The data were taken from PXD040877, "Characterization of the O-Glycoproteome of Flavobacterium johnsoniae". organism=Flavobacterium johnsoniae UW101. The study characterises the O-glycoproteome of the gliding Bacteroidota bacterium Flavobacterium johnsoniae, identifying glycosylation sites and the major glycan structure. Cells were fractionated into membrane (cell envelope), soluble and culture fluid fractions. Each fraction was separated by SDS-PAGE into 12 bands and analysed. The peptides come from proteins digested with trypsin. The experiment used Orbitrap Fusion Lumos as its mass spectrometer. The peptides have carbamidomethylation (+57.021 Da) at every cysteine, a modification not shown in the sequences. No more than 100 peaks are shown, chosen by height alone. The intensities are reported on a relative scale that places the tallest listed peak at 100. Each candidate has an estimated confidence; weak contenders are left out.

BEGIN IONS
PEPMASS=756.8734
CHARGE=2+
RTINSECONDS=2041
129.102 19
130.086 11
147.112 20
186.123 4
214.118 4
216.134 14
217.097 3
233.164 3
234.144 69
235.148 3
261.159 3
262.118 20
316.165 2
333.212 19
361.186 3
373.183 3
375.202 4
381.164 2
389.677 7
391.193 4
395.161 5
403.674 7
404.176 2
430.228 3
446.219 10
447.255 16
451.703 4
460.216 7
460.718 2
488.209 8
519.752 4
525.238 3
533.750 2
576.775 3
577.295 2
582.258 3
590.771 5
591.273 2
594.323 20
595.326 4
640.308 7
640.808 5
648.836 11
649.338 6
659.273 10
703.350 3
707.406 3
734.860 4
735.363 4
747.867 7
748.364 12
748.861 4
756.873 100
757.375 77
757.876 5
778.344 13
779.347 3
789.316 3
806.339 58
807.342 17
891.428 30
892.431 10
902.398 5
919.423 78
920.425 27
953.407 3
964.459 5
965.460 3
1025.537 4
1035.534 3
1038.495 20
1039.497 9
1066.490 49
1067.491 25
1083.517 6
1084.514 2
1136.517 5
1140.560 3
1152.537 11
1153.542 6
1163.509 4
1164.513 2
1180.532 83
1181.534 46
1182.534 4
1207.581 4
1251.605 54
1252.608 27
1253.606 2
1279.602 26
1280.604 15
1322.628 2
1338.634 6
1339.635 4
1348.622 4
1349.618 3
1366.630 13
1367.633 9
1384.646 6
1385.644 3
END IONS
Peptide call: TDRDGNFIFNVSK (99%)
Elemental formula: C66H101N19O22
Theoretical neutral mass: 1511.7369 Da
Precursor mass error: -3.0 ppm
Explained intensity: 93%
Bond coverage: 10 of 12
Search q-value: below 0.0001
Order taken from the database: T1-D2, G5-N6
Labelled peaks: y1 +K (147.11), y2 +S (234.14), y3 +V (333.21), y4 +N (447.26), y5 +F (594.32), y6 +I (707.41), y9 +GNF (1025.54), y10 +D (1140.56), y11(2+) +R (648.84), b3 +TDR (373.18), b4 +D (488.21), b6 +GN (659.27), b7 +F (806.34), b7(2+) (403.67), b8 +I (919.42), b8(2+) (460.22), b9 +F (1066.49), b9(2+) (533.75), b10 +N (1180.53), b10(2+) (590.77), b11 +V (1279.60), b11(2+) (640.31), b12 +S (1366.63), y1-H2O (129.10), y1-NH3 (130.09), y2-H2O (216.13), y4-NH3 (430.23), y5-NH3 (577.30), b7-NH3 (789.32), b7-NH3(2+) (395.16), b8-NH3 (902.40), b8-NH3(2+) (451.70), b9-NH3(2+) (525.24), b10-NH3 (1163.51), b10-NH3(2+) (582.26), b12-H2O (1348.62), a7 (778.34), a8 (891.43), a9 (1038.50), a10 (1152.54), a11 (1251.61), a12 (1338.63), prec-H2O(2+) (747.87), prec-NH3(2+) (748.36), prec(2+) (756.87), internal NV-CO (186.12), internal NV (214.12), internal FI-CO (233.16), internal FI (261.16), internal NF (262.12), internal FNV (361.19), internal NFI (375.20), y2 13C (235.15), b7(2+) 13C (404.18), b8(2+) 13C (460.72), b10(2+) 13C (591.27), y5 13C (595.33), b11(2+) 13C (640.81), y11(2+) 13C (649.34), prec-NH3(2+) 13C (748.86), prec(2+) 13C (757.38), prec(2+) 13C2 (757.88), a7 13C (779.35), b7 13C (807.34), a8 13C (892.43), b8 13C (920.43), a9 13C (1039.50), b9 13C (1067.49), a10 13C (1153.54), b10-NH3 13C (1164.51), b10 13C (1181.53), b10 13C2 (1182.53), a11 13C (1252.61), a11 13C2 (1253.61), b11 13C (1280.60), a12 13C (1339.64), b12-H2O 13C (1349.62), b12 13C (1367.63)